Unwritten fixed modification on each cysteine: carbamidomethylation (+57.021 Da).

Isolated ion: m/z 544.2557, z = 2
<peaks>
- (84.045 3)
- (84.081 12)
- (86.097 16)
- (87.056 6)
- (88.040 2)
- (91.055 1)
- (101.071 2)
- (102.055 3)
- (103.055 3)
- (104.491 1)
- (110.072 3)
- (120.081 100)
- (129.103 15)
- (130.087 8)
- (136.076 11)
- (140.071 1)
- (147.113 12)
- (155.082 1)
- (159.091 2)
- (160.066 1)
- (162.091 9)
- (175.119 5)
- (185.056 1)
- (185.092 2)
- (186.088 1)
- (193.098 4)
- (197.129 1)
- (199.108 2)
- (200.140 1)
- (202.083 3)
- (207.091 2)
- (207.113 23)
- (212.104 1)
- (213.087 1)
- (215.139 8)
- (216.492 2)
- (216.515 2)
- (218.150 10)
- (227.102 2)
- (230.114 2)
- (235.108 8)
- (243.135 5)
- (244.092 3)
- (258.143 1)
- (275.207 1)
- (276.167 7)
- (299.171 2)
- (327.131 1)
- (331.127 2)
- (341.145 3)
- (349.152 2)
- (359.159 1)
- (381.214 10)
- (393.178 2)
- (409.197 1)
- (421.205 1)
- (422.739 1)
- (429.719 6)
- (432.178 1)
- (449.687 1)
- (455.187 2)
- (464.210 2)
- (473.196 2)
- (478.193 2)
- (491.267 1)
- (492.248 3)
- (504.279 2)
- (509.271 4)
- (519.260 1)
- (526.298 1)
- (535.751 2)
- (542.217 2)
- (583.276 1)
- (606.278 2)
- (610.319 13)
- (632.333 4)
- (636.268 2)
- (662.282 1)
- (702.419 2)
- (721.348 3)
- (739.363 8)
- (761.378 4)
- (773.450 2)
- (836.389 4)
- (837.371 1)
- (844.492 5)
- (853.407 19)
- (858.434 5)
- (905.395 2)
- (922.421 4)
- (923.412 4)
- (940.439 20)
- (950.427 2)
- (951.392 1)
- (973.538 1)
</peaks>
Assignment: FSNETQYAK
ID confidence: high
Precursor error: -1.2 ppm
Explained intensity: 68%
Bond coverage: 8 of 8
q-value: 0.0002
Source protein: Curli production assembly/transport component CsgG (PBR_2719, D8DX96)
Location: 49-57
Order taken from the database: none
Annotated peaks:
  147.113 y1 +K
  218.150 y2 +A
  381.214 y3 +Y
  509.271 y4 +Q
  610.319 y5 +T
  739.363 y6 +E
  853.407 y7 +N
  940.439 y8 +S
  235.108 b2 +FS
  349.152 b3 +N
  478.193 b4 +E
  129.103 y1-H2O
  130.087 y1-NH3
  200.140 y2-H2O
  492.248 y4-NH3
  721.348 y6-H2O
  922.421 y8-H2O
  923.412 y8-NH3
  207.113 a2
  202.083 internal SN
  212.104 internal TQ-H2O
  230.114 internal TQ
  244.092 internal NE
  331.127 internal SNE
  341.145 internal ETQ-H2O
  359.159 internal ETQ
  393.178 internal TQY
  473.196 internal NETQ
  84.045 imm E-H2O
  84.081 imm K-NH3
  87.056 imm N
  101.071 imm Q
  102.055 imm E
  120.081 imm F
  136.076 imm Y

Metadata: Species of origin: Segatella baroniae B14. Conditions of this sample: strain: B14; material: cells; medium: M2-B. The protease used was trypsin. Note that the data were acquired on Q Exactive HF with HCD fragmentation.